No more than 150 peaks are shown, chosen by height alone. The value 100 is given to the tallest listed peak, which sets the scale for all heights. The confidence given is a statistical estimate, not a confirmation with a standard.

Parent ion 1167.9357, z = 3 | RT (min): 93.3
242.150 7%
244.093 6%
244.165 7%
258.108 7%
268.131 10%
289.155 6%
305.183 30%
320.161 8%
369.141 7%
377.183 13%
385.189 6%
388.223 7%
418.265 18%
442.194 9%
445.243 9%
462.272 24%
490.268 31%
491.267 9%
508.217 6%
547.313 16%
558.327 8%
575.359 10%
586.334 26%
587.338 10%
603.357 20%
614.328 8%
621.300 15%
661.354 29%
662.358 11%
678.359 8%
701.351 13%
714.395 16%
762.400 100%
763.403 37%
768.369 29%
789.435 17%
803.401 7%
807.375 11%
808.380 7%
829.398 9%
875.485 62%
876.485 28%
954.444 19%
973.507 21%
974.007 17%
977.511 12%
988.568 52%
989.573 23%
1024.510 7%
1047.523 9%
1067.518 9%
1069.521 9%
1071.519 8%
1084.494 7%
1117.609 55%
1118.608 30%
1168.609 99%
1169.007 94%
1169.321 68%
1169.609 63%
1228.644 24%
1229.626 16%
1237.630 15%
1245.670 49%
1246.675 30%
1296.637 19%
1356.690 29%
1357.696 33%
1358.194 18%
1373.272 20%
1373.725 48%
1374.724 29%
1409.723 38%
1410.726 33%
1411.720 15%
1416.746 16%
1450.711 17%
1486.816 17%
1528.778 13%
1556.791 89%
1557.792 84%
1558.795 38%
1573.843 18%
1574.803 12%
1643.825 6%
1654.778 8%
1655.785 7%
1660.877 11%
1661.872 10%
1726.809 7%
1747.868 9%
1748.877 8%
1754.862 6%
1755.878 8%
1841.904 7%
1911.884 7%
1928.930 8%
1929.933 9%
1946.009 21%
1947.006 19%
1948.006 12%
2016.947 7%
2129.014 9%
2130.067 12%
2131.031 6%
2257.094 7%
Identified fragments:
m/z 305.183: y3+ +ASK
m/z 418.265: y4+ +L
m/z 547.313: y5+ +E
m/z 661.354: y6+ +N
m/z 762.400: y7+ +T
m/z 875.485: y8+ +I
m/z 988.568: y9+ +L
m/z 1117.609: y10+ +E
m/z 1245.670: y11+ +Q
m/z 1373.725: y12+ +Q
m/z 1486.816: y13+ +L
m/z 1573.843: y14+ +S
m/z 1660.877: y15+ +S
m/z 1946.009: y18+ +PTS
m/z 973.507: y18++
m/z 320.161: b3+ +GYV
m/z 377.183: b4+ +G
m/z 490.268: b5+ +L
m/z 603.357: b6+ +I
m/z 789.435: b7+ +W
m/z 1296.637: b12+
m/z 1409.723: b13+ +I
m/z 1556.791: b14+ +F
m/z 1841.904: b17+ +PTS
m/z 1928.930: b18+ +S
m/z 1228.644: y11-NH3+
m/z 614.328: y11-H2O++
m/z 1356.690: y12-NH3+
m/z 678.359: y12-H2O++
m/z 462.272: a5+
m/z 575.359: a6+
m/z 242.150: int. LQ
m/z 244.093: int. NE
m/z 258.108: int. QE
m/z 508.217: int. PHSGE
m/z 621.300: int. PHSGEI
m/z 491.267: b5+ 13C
m/z 662.358: y6+ 13C
m/z 763.403: y7+ 13C
m/z 876.485: y8+ 13C
m/z 974.007: y18++ 13C
m/z 989.573: y9+ 13C
m/z 1118.608: y10+ 13C
m/z 1246.675: y11+ 13C
m/z 1357.696: y12-NH3+ 13C
m/z 1374.724: y12+ 13C
m/z 1410.726: b13+ 13C
m/z 1411.720: b13+ 13C2
m/z 1557.792: b14+ 13C
m/z 1558.795: b14+ 13C2
m/z 1661.872: y15+ 13C
m/z 1929.933: b18+ 13C
m/z 1947.006: y18+ 13C
m/z 1948.006: y18+ 13C2
Proposed peptides:
  GYVGLIWPHSGEIFPTSSSLQQELITNELASK [secure]
Chemical formula: C159H245N39O50
Calculated mass: 3500.7828 Da
Intensity explained: 63%
Bond coverage: 21 of 31
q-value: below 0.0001
Source protein: Dystonin (Dst, Q91ZU6)
Organism: Mus musculus
Observed mass: 3500.785 Da
Residues the ladder does not order: G1-V3, P8-E12, P15-S17, A30-K32

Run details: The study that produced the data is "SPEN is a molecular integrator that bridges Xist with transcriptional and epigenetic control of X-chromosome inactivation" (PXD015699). Organism of origin: Mus musculus. Sample conditions: material: nuclear extract; extract: GFP-trap immunoprecipitate. Protein cleavage by trypsin. Measured on Q Exactive HF-X (HCD).